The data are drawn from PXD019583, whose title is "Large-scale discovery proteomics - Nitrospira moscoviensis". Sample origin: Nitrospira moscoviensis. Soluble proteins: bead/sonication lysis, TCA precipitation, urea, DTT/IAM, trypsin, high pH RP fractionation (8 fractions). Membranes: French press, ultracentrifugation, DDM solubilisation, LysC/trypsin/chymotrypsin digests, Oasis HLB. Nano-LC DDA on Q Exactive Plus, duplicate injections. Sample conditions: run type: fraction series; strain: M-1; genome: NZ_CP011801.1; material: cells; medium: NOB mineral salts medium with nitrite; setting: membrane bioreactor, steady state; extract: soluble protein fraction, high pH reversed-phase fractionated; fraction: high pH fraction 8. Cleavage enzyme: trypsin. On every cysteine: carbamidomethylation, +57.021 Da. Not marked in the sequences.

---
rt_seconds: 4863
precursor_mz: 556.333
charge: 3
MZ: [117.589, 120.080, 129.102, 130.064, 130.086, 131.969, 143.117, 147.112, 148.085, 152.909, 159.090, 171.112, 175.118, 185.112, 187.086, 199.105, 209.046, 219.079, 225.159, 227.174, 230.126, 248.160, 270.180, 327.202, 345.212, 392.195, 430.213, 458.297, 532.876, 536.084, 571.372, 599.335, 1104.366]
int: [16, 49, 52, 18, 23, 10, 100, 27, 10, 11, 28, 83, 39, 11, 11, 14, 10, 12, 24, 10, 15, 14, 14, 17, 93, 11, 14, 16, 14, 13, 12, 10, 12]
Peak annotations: 147.11 -> y1, 248.16 -> y2, 345.21 -> y3, 458.30 -> y4, 171.11 -> b2, 270.18 -> b3, 129.10 -> y1-18, 130.09 -> y1-17, 327.20 -> y3-18, 143.12 -> a2, 199.11 -> int PT, 227.17 -> int LI, 159.09 -> immonium W
Best match: GLVAWDKVNLILPTK, 0.99
PTMs: none
Elemental formula: C79H131N19O20
Calculated mass: 1665.9818 Da
Explained intensity: 60%
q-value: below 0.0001
Taxon: Nitrospira moscoviensis
Residues the ladder does not order: G1-L2, A4-I11